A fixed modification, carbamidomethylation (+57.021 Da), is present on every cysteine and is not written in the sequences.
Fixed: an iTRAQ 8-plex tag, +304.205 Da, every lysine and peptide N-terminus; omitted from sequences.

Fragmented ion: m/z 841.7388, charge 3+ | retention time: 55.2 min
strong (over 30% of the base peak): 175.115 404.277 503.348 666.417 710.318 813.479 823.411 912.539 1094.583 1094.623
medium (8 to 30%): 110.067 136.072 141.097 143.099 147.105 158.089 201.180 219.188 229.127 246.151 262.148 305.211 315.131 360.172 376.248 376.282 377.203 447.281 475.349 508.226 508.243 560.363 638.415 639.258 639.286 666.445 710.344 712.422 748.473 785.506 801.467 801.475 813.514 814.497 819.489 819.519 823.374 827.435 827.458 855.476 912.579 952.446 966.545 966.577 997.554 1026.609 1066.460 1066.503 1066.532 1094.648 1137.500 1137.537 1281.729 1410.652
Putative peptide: VVYFVNSGSEANELAMMMAR
Chance of being right: 0.99
Alternative assignments: none
Share of listed intensity explained: 50%
Bonds covered: 16 of 19
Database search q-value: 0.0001
Fragment matches: 229.127: y2-NH3, 246.151: y2, 315.131: internal EAN, 360.172: y3-NH3, 376.282: a1, 377.203: y3, 404.277: b1, 475.349: a2, 503.348: b2, 508.243: y4, 638.415: a3, 639.286: y5, 666.417: b3, 710.318: y6, 813.479: b4, 823.411: y7, 912.539: b5, 952.446: y8, 1026.609: b6, 1066.503: y9, 1137.537: y10, 1410.652: y13

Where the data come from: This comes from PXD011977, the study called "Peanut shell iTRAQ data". Species of origin: Arachis hypogaea. Experimental condition: run type: fraction series; material: shell; extract: high-pH reversed-phase peptide fraction; itraq channels: mixed treatment conditions. Digestion protease: trypsin. These spectra were measured on TripleTOF 5600.